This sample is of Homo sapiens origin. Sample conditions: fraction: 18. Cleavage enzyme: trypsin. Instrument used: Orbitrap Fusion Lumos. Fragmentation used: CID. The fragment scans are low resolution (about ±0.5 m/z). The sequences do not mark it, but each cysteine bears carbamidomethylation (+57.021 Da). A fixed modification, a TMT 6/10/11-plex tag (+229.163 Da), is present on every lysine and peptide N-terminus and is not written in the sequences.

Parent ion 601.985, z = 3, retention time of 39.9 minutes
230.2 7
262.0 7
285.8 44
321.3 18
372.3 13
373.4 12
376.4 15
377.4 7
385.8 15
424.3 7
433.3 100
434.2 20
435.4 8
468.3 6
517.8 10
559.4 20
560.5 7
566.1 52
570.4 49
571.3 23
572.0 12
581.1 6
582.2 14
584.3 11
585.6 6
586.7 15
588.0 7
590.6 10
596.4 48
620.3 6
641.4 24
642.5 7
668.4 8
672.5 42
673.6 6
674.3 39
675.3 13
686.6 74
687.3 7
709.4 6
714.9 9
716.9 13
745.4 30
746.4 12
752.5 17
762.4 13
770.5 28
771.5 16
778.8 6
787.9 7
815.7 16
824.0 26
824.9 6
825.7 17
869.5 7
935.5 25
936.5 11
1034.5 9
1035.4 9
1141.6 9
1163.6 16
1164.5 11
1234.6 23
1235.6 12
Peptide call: ASNGDAW[Trp->Kynurenin]VEAHGK
Probability: 0.90
Also possible: none close
Mods: oxidation to kynurenine on W7
Molecular formula: C72[13C]8H124N20[15N]2O25
Share of listed intensity explained: 72%
Protein: Stress-70 protein, mitochondrial (HSPA9, P38646)
Protein's organism: Homo sapiens
Residues the ladder does not order: S2-G4
Annotation: [(433.3, "y2"), (686.6, "b11++"), (566.1, "y8++"), (570.4, "y3"), (596.4, "precursor-H2O+++"), (285.8, "y3++"), (674.3, "b5"), (745.4, "b6"), (770.5, "y5"), (935.5, "b7"), (641.4, "y4"), (571.3, "y3 isotope"), (1234.6, "b10"), (434.2, "y2 isotope"), (559.4, "b4"), (321.3, "y4++"), (752.5, "y12++"), (771.5, "y5 isotope"), (1163.6, "b9"), (385.8, "y5++"), (376.4, "y1"), (582.2, "b9++"), (675.3, "b5 isotope"), (746.4, "b6 isotope"), (1235.6, "b10 isotope"), (936.5, "b7 isotope"), (1164.5, "b9 isotope"), (517.8, "b8++"), (714.9, "b12++"), (1034.5, "b8"), (642.5, "y4 isotope"), (869.5, "y6"), (560.5, "b4 isotope"), (468.3, "b7++")]